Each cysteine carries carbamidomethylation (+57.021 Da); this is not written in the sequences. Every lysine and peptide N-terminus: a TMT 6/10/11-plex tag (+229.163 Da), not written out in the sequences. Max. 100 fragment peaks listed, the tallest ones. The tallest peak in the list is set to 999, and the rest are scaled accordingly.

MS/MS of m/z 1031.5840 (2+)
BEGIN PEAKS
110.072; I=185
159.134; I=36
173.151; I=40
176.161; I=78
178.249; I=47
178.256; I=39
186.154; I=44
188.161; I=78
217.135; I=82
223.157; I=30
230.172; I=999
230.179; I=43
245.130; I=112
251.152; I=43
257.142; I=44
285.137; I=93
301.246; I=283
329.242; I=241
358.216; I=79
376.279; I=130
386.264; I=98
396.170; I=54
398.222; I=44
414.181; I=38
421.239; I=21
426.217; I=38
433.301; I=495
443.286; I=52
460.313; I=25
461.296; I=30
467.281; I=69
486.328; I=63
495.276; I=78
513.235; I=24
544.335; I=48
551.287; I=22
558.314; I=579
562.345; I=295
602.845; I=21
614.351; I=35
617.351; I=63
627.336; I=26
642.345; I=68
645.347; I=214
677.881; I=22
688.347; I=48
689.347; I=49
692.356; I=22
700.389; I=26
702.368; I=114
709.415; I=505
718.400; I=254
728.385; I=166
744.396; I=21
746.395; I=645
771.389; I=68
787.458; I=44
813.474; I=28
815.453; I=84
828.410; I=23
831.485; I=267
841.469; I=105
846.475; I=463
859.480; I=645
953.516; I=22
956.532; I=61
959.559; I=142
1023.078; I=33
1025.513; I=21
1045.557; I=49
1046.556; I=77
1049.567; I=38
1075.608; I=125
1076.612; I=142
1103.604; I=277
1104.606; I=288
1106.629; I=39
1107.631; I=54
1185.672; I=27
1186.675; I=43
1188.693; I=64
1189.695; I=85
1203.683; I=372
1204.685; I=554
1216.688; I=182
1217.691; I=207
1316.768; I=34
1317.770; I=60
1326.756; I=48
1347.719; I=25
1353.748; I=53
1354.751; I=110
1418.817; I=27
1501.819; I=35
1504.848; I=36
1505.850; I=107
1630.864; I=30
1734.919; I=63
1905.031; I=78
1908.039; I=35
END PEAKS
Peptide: VGGDSTLPFLHFEGK
Confidence: 99%
Close rivals: nothing close
Error: +11.3 ppm
Matched intensity: 83%
Bonds covered: 14 of 14
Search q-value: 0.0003
Organism: Desulfitobacterium hafniense
Observed mass: 2061.153 Da
Residues whose order the peaks leave open: none
Peaks accounted for: {"110.072": "H immonium", "217.135": "internal PF-CO", "223.157": "internal LH-CO", "230.172": "intact tag", "245.130": "internal PF", "251.152": "internal LH", "257.142": "internal HF-CO", "285.137": "internal HF", "301.246": "a1+", "329.242": "b1+", "358.216": "internal LPF", "376.279": "y1+", "386.264": "b2+", "396.170": "internal HFE-H2O", "398.222": "internal FLH", "414.181": "internal HFE", "433.301": "y2+", "443.286": "b3+", "495.276": "internal PFLH", "544.335": "y3-H2O+", "558.314": "b4+", "562.345": "y3+", "617.351": "a5+", "627.336": "b5-H2O+", "642.345": "internal PFLHF", "645.347": "b5+", "709.415": "y4+", "718.400": "a6+", "728.385": "b6-H2O+", "746.395": "b6+", "771.389": "internal PFLHFE", "831.485": "a7+", "841.469": "b7-H2O+", "846.475": "y5+", "859.480": "b7+", "956.532": "b8+", "959.559": "y6+", "1075.608": "a9+", "1076.612": "a9+ M+1", "1103.604": "b9+", "1104.606": "b9+ M+1", "1106.629": "y7+", "1107.631": "y7+ M+1", "1185.672": "y8-H2O+", "1188.693": "a10+", "1189.695": "a10+ M+1", "1203.683": "y8+", "1204.685": "y8+ M+1", "1216.688": "b10+", "1217.691": "b10+ M+1", "1316.768": "y9+", "1353.748": "b11+", "1504.848": "y11+"}

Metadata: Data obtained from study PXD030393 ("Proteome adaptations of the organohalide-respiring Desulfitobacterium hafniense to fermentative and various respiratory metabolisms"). The biological material was derived from Desulfitobacterium hafniense DCB-2. Experimental condition: strain: DCB-2; material: cells; extract: OFF-Gel peptide fraction; fraction: 05. The proteins underwent trypsin digestion. Precursors were fragmented using HCD; instrument: Orbitrap Fusion Lumos.